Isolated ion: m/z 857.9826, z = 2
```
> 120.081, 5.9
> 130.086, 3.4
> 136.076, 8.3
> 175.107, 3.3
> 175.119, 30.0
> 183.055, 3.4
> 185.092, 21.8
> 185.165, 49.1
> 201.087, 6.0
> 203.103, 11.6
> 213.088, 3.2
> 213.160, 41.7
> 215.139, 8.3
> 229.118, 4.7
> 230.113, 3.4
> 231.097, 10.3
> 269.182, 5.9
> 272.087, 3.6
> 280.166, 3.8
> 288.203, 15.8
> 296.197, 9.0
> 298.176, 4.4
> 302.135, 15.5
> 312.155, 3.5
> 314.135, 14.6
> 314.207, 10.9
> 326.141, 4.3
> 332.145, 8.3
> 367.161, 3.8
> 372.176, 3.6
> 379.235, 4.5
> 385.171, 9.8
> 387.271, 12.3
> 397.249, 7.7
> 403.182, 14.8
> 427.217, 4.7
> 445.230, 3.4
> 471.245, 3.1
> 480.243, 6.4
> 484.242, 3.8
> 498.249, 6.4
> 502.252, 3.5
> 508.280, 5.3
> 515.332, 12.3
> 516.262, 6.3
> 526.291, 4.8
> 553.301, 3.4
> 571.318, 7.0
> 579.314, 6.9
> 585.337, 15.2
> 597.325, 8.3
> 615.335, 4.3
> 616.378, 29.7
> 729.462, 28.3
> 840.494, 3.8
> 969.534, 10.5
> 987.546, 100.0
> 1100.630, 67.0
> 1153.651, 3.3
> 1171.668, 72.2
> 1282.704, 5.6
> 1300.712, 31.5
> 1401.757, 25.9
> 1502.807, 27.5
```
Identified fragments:
mz,ion
175.119,y1 +R
288.203,y2 +L
387.271,y3 +V
515.332,y4 +Q
616.378,y5 +T
729.462,y6 +I
987.546,y8 +EE
1100.630,y9 +I
1171.668,y10 +A
1300.712,y11 +E
1401.757,y12 +T
1502.807,y13 +T
213.160,b2 +VL
314.207,b3 +T
615.335,b6 +TEA
840.494,y7-H2O
969.534,y8-H2O
1153.651,y10-H2O
1282.704,y11-H2O
296.197,b3-H2O
397.249,b4-H2O
526.291,b5-H2O
597.325,b6-H2O
185.165,a2
175.107,internal TT-CO
185.092,internal TT-H2O
201.087,internal EA
203.103,internal TT
213.088,internal TE-H2O
215.139,internal LT
230.113,internal TQ
231.097,internal TE
302.135,internal TEA
314.135,internal TTE-H2O
332.145,internal TTE
372.176,internal IEE
403.182,internal TTEA
445.230,internal LTTE
Candidates:
1) VLTTEAIEEITQVLR - 99%
Mods: none; Theoretical neutral mass: 1713.9513 Da; Mass error: -0.4 ppm; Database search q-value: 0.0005; Order not fixed by the main ion series: V1-L2

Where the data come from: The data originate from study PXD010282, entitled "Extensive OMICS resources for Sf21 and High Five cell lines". The study's record names Spodoptera frugiperda and Trichoplusia ni. Sample conditions: strain: Sf21; material: cells; extract: tryptic peptides, high pH reversed-phase prefractionated; method: MaxQuant Andromeda peak list, HCD FTMS. Digested with trypsin. Charge deconvolution was applied to those fragments whose charge was readable.